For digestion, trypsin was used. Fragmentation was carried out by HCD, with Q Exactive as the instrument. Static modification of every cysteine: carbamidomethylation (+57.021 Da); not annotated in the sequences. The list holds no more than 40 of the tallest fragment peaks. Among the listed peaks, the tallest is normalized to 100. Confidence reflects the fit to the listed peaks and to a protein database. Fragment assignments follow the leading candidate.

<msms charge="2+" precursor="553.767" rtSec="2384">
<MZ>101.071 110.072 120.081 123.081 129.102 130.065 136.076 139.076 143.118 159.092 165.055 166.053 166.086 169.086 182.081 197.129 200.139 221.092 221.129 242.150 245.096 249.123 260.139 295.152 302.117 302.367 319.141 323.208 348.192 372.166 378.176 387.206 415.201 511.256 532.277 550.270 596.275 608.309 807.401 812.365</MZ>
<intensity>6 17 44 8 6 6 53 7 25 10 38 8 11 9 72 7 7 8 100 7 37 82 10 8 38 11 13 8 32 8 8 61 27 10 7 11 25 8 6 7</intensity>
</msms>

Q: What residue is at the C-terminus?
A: Y, tyrosine.

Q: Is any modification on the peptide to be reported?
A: Yes, modified as follows: oxidation on M6.

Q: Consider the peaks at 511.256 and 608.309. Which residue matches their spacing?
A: The difference is 97.053, which corresponds to proline (P), residue mass 97.053.

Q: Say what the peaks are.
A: 182.081 = y1 +Y | 596.275 = y5 | 249.123 = b2 +TF | 348.192 = b3 +V | 511.256 = b4 +Y | 608.309 = b5 +P | 812.365 = b7 +M[Oxidation]G | 532.277 = y5-CH4SO | 221.129 = a2 | 245.096 = internal PM[Oxidation] | 302.117 = internal PM[Oxidation]G | 415.201 = internal PM[Oxidation]GI | 120.081 = Imm-F | 136.076 = Imm-Y

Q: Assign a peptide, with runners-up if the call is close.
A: TFVYPM[Oxidation]GIY - 99%

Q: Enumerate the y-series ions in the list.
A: y1 and y5.

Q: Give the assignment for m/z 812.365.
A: m/z 812.365 is identified as b7, representing the first 7 residues (TFVYPMG), charge 1+.

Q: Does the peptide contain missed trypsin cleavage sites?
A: None were missed.